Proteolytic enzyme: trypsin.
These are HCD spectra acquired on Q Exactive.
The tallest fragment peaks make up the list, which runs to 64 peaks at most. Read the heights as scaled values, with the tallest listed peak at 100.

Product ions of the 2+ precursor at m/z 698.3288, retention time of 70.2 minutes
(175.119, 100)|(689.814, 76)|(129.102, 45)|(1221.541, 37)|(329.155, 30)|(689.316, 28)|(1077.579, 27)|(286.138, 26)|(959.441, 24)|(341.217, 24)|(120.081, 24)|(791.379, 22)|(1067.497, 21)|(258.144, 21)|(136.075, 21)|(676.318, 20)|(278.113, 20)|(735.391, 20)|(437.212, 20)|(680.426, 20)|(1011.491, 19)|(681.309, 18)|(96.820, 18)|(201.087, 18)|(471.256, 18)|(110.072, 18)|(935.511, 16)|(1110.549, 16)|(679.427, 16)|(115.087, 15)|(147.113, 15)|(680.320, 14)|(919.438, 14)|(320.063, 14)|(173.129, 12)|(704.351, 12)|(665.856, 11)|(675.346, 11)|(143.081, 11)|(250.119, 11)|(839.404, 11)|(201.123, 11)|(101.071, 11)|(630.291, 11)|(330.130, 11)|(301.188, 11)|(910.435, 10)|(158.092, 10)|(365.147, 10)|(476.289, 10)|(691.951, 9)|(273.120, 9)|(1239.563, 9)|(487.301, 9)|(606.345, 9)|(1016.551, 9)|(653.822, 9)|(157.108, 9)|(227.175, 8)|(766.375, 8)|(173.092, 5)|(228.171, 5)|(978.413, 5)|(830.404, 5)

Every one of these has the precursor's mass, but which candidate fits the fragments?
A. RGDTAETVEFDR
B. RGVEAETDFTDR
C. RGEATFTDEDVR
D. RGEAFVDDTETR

A

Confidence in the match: very strong
Ion assignments: 175.119: y1, 437.212: y3, 766.375: y6, 1067.497: y9, 1239.563: y11, 329.155: b3, 630.291: b6, 830.404: b8, 959.441: b9, 1221.541: b11, 157.108: y1-H2O, 158.092: y1-NH3, 273.120: y2-NH3, 689.316: precursor-H2O^2+, 689.814: precursor-NH3^2+, 120.081: Imm-F